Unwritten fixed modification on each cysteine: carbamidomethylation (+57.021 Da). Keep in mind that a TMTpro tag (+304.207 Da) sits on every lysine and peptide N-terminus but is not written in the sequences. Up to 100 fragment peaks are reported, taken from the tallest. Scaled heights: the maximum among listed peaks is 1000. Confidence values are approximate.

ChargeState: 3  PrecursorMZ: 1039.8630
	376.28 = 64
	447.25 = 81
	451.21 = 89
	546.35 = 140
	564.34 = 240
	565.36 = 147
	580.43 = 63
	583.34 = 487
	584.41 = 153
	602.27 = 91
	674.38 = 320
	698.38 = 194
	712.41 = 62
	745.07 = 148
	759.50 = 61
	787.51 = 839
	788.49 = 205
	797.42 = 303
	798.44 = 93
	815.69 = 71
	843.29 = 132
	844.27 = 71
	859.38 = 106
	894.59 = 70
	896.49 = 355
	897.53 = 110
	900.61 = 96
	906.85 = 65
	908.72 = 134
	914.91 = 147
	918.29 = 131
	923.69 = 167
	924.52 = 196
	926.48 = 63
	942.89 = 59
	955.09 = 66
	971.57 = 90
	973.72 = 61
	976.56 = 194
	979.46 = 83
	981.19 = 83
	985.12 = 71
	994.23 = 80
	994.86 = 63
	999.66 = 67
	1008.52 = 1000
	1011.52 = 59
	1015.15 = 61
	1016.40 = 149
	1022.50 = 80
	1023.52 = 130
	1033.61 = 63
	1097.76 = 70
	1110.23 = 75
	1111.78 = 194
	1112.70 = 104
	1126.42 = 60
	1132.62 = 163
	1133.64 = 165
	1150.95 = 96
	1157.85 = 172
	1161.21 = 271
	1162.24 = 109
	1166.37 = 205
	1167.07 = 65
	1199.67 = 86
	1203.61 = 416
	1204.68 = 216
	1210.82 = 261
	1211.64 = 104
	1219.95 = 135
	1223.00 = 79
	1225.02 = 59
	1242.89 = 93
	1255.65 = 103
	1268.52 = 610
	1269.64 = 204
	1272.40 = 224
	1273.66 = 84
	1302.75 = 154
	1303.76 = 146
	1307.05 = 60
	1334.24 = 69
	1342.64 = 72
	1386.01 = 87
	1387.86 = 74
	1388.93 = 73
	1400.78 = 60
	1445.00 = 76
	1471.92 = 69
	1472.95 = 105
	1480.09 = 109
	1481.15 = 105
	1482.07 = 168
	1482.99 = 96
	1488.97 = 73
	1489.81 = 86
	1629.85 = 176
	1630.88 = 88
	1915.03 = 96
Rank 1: AAVQLPSGEDQNDWVAVHVVDFFNR
Conf.: 99%
Other contenders: -
Elemental formula: C134[13C]7H210N36[15N]2O42 | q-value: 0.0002 | Source protein: MOB kinase activator 3B (MOB3B, Q86TA1) | Neutral mass: 3116.567 Da | Stretches of unproven order: P6-S7, G8-E9, N12-D13, F22-R25
Labelled peaks: 376.28 = b1; 447.25 = b2; 546.35 = b3; 583.34 = y4; 584.41 = y4 13C; 674.38 = b4; 698.38 = y5; 745.07 = y12++; 759.50 = a5; 787.51 = b5; 788.49 = b5 13C; 797.42 = y6; 798.44 = y6 13C; 859.38 = y14++; 896.49 = y7; 897.53 = y7 13C; 908.72 = b14++; 923.69 = y15++; 971.57 = b7; 981.19 = y16++; 1011.52 = b8-NH3; 1033.61 = y8; 1111.78 = b18++; 1132.62 = y9; 1161.21 = b19++; 1166.37 = y20++; 1203.61 = y10; 1204.68 = y10 13C; 1210.82 = b20++; 1255.65 = b10-NH3; 1268.52 = b21++; 1302.75 = y11; 1303.76 = y11 13C; 1400.78 = b11; 1488.97 = y12; 1629.85 = b13; 1630.88 = b13 13C; 1915.03 = b15

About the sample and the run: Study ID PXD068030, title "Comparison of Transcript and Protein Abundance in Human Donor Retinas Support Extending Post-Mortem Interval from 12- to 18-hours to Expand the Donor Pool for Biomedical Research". Material from Homo sapiens was analysed. Protein digestion was performed with trypsin. The mass spectrometer used was Orbitrap Eclipse, with CID as the fragmentation method. Fragment masses are of low resolution, good to about 0.5 m/z.